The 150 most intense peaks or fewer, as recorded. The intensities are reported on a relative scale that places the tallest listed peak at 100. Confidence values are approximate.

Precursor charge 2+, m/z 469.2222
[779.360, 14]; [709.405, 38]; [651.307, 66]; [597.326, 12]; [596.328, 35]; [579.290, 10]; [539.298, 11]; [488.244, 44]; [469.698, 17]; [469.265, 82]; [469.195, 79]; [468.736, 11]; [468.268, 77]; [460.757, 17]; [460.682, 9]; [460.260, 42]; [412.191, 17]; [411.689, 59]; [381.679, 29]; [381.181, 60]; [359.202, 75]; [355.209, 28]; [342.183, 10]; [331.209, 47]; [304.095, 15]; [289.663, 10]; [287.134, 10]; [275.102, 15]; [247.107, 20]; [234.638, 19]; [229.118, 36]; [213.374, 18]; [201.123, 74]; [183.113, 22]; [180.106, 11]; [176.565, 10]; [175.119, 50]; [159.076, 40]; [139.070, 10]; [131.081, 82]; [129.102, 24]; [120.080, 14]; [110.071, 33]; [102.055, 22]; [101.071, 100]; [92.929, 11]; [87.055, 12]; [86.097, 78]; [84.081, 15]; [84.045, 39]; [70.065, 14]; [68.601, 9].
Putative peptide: SAQYEPSR [near certain]
PTMs: none | Elemental formula: C39H60N12O15 | Monoisotopic mass: 936.4301 Da | Precursor mass error: -0.3 ppm | Intensity explained: 38% | Bond coverage: 5 of 7 | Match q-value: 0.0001 | Neutral mass: 936.430 Da | Stretches of unproven order: S1-A2, P6-S7
Peak annotations: 70.065: imm. P, 84.045: imm. E-18, 101.071: imm. Q, 102.055: imm. E, 131.081: a2, 159.076: b2, 175.119: y1, 287.134: b3, 359.202: y3, 381.181: y6-18(2+), 381.679: y6-18(2+) M+1, 488.244: y4, 651.307: y5, 779.360: y6

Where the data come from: The biological source of the sample is Maribacter sp. MAR_2009_72. Conditions of this sample: strain: MAR_2009_72 (DSM 29384); material: cells; medium: HaHa_100V with 0.3 g/L casamino acids; treatment: galactose; dose: 2 g/L; time: harvest at OD600 0.25. Protease: trypsin. Acquisition: HCD on Q Exactive HF.